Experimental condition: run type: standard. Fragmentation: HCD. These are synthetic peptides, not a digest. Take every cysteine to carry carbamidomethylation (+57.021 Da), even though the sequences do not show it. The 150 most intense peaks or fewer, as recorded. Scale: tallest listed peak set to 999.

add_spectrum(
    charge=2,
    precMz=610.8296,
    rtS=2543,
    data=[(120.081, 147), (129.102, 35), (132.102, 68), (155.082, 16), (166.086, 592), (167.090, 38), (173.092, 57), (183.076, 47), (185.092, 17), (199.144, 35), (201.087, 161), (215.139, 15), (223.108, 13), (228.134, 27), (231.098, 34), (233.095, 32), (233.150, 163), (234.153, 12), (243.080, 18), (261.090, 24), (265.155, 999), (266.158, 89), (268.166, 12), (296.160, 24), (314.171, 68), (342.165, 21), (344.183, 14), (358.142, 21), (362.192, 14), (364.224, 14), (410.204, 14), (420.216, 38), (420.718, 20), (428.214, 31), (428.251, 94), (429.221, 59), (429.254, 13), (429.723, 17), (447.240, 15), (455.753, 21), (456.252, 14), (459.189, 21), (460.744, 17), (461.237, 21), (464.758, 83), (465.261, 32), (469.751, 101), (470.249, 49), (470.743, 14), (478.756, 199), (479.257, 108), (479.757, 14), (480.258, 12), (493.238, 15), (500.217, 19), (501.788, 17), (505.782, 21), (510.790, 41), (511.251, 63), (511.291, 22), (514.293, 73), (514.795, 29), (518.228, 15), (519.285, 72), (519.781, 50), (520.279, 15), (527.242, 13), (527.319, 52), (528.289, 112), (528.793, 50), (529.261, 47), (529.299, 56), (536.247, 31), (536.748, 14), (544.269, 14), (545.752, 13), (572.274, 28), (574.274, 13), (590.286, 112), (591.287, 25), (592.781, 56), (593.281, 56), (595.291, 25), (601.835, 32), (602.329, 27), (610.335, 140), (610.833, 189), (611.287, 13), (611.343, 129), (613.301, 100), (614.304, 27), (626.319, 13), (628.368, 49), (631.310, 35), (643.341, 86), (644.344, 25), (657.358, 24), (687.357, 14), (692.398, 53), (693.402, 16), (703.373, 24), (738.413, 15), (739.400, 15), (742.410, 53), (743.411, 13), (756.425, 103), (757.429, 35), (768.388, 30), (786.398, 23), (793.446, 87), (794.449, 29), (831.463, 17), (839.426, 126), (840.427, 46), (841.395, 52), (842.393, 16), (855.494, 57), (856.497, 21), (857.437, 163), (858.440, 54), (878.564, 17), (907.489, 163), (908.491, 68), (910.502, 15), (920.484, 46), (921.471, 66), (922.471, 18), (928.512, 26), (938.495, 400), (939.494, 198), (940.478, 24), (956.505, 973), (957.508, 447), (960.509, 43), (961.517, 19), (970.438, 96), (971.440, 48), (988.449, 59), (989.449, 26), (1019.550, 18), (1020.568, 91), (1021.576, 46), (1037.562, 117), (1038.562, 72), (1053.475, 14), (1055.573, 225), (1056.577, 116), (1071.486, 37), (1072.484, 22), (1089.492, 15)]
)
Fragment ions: 120.081 -> F immonium; 166.086 -> y1; 167.090 -> y1 13C; 173.092 -> a2; 183.076 -> b2-H2O; 199.144 -> internal VV; 201.087 -> b2; 228.134 -> internal LN; 265.155 -> y2; 266.158 -> y2 13C; 296.160 -> b3-H2O; 314.171 -> b3; 364.224 -> y3; 410.204 -> b4-H2O; 420.216 -> b8-H2O(2+); 420.718 -> b8-H2O(2+) 13C; 428.214 -> b4; 428.251 -> internal KEAV; 429.221 -> b8(2+); 429.254 -> internal KEAV 13C; 429.723 -> b8(2+) 13C; 469.751 -> b9-H2O(2+); 470.249 -> b9-H2O(2+) 13C; 478.756 -> b9(2+); 479.257 -> b9(2+) 13C; 479.757 -> b9(2+) 13C2; 480.258 -> b9(2+) 13C3; 501.788 -> y9-H2O(2+); 510.790 -> y9(2+); 511.251 -> b5-H2O; 511.291 -> y9(2+) 13C; 519.285 -> b10-H2O(2+); 528.289 -> b10(2+); 528.793 -> b10(2+) 13C; 529.261 -> b5; 529.299 -> b10(2+) 13C2; 610.833 -> p(2+); 657.358 -> b6; 692.398 -> y6; 693.402 -> y6 13C; 768.388 -> b7-H2O; 786.398 -> b7; 793.446 -> y7; 794.449 -> y7 13C; 839.426 -> b8-H2O; 840.427 -> b8-H2O 13C; 857.437 -> b8; 858.440 -> b8 13C; 907.489 -> y8; 908.491 -> y8 13C; 928.512 -> a9; 938.495 -> b9-H2O; 939.494 -> b9-H2O 13C; 956.505 -> b9; 957.508 -> b9 13C; 1020.568 -> y9; 1021.576 -> y9 13C; 1037.562 -> b10-H2O; 1038.562 -> b10-H2O 13C; 1055.573 -> b10; 1056.577 -> b10 13C
Match: EALNTKEAVVF
Certainty: 99%
Alternatives: -
Modified residues: none; Calculated monoisotopic mass: 1219.6449 Da; Error: -0.2 ppm; Intensity explained: 70%; Bond coverage: 9 of 10; Precursor neutral mass: 1219.645 Da; Order taken from the database: E1-A2